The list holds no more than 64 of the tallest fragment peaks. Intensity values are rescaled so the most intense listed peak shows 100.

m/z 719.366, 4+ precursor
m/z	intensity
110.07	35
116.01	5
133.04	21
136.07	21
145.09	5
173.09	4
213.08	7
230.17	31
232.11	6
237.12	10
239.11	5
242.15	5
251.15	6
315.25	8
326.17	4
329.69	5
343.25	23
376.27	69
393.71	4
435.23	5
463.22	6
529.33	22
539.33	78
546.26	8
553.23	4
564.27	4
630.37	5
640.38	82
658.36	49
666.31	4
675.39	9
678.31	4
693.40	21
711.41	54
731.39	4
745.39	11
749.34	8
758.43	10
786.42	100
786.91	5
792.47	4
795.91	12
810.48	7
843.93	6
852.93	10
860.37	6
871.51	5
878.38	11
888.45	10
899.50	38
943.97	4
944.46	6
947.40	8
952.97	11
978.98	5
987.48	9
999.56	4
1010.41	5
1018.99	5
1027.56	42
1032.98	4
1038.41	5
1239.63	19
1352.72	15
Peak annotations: 376.27: y1+ +K[+229.1629], 539.33: y2+ +Y, 640.38: y3+ +T, 711.41: y4+ +A, 810.48: y5+ +V, 343.25: b1+ +[+229.1629]-I, 529.33: b2+ +W, 658.36: b3+ +E, 786.42: b4+ +Q, 899.50: b5+ +I, 1027.56: b6+ +Q, 1239.63: b8+ +PD, 1352.72: b9+ +L, 745.39: b10++ +H, 795.91: b11++ +T, 852.93: b12++ +N, 888.45: b13++ +A, 952.97: b14++ +E, 1032.98: b15++ +C[+57.0215], 693.40: y4-H2O+, 792.47: y5-H2O+, 786.91: b11-H2O++, 843.93: b12-H2O++, 943.97: b14-H2O++, 944.46: b14-NH3++, 315.25: a1+, 630.37: a3+, 758.43: a4+, 871.51: a5+, 999.56: a6+, 145.09: internal-AT-CO, 173.09: internal-AT, 213.08: internal-PD, 239.11: internal-HT, 242.15: internal-QI, 251.15: internal-LH, 326.17: internal-PDL, 463.22: internal-PDLH, 564.27: internal-PDLHT, 678.31: internal-PDLHTN, 110.07: Imm-H, 133.04: Imm-C(cam), 136.07: Imm-Y, 230.17: intact tag
Match: [+229.1629]-IWEQIQPDLHTNAEC[+57.0215]VATYK[+229.1629] 99%
Monoisotopic mass: 2873.4788 Da
Bonds covered: 18 of 19
Protein match: Aminoacyl tRNA synthase complex-interacting multifunctional protein 1 (Aimp1, P31230)
Protein positions: 268-287
Precursor neutral mass: 2873.435 Da
Stretches of unproven order: P7-D8

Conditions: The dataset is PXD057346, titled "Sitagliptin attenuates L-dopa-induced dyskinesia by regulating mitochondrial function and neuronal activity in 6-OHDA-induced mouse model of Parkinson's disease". The sample was obtained from Mus musculus. Recorded for this sample: run type: fraction series; material: striatum; mixed conditions: vehicle + L-dopa and sitagliptin + L-dopa; fraction: fraction 03. Proteins were proteolysed with trypsin. MS2 spectra: HCD, acquired on Orbitrap Exploris 240.